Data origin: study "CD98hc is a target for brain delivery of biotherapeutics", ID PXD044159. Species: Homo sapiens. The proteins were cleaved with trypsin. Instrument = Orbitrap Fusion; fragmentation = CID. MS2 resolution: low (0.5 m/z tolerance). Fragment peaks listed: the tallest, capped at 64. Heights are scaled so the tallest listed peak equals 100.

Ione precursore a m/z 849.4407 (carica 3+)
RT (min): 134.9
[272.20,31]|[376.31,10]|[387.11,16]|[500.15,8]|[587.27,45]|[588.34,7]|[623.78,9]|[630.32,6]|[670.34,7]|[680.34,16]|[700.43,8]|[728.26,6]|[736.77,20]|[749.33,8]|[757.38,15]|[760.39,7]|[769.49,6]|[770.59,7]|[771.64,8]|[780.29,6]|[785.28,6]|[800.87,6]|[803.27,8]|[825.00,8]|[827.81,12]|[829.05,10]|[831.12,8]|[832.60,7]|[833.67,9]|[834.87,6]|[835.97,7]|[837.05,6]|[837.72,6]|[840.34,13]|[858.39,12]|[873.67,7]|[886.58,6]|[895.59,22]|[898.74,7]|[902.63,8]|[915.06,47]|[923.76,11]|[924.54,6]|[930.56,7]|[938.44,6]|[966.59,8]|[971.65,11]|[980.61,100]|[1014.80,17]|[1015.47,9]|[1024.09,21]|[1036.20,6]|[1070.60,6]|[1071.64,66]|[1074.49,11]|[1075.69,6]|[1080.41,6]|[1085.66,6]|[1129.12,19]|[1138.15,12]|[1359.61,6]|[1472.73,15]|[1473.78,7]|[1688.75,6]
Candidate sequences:
1) [TMT6plex]-ETGINTGSQELLSETGISLDPR - very strong
Modifications: a TMT 6/10/11-plex tag on the N-terminus | Calculated monoisotopic mass: 2545.3074 Da | Share of listed intensity explained: 73% | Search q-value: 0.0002
Interpreted peaks:
- 272.20: y2
- 387.11: y3
- 500.15: y4
- 587.27: y5
- 700.43: y6
- 757.38: y7
- 858.39: y8
- 1074.49: y10
- 1015.47: y19++
- 630.32: b4
- 623.78: b10++
- 1359.61: b11
- 680.34: b11++
- 1472.73: b12
- 736.77: b12++
- 780.29: b13++
- 1688.75: b14
- 895.59: b15++
- 923.76: b16++
- 980.61: b17++
- 1024.09: b18++
- 1138.15: b20++
- 840.34: y8-H2O
- 1085.66: y21-H2O++
- 771.64: b13-H2O++
- 835.97: b14-H2O++
- 886.58: b15-H2O++
- 915.06: b16-H2O++
- 971.65: b17-H2O++
- 1071.64: b19-H2O++
- 1129.12: b20-H2O++
- 588.34: y5 M+1
- 1075.69: y10 M+1
- 1473.78: b12 M+1